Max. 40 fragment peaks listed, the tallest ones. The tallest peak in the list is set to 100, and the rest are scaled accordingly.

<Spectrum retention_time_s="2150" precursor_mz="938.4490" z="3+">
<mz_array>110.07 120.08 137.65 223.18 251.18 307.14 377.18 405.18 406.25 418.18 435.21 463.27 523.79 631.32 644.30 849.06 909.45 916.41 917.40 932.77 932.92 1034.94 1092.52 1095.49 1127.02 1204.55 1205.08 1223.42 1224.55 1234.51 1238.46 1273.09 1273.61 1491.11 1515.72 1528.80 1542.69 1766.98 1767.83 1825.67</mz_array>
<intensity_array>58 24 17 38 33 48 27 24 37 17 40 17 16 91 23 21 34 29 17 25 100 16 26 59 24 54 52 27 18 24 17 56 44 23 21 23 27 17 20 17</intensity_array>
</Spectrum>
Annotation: 110.07 = immonium H; 120.08 = immonium F; 251.18 = b2-H2O; 307.14 = y2; 406.25 = b3; 418.18 = y3-NH3; 435.21 = y3; 463.27 = b4; 523.79 = b10++; 631.32 = y5; 849.06 = y23+++; 909.45 = y7; 932.77 = prec-NH3+++; 932.92 = y16++; 1095.49 = y9; 1204.55 = y22++; 1224.55 = y10; 1273.09 = y23++
Match: [+42.0106]-LLHGVGDKSPPQC[+57.0215]SAEGEFMPVQC[+57.0215]K
Reliability: very likely
Monoisotopic mass: 2812.2983 Da
Explained intensity: 57%
From protein: Thyroglobulin (TG, P01266)
Residues: 171-195
Taxon: Homo sapiens
Precursor neutral mass: 2812.325 Da
Order not fixed by the main ion series: L1-L2, V5-S9, P11-A15, G17-E18, F19-M20, P21-V22, C24-K25

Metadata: Sample species: Homo sapiens. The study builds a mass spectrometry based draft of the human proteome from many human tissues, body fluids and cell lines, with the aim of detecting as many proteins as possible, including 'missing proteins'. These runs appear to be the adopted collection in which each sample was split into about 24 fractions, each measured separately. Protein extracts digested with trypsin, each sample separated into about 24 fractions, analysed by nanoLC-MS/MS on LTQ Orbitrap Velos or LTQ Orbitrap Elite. The protein sample was treated with trypsin for digestion. The experiment used HCD for fragmentation.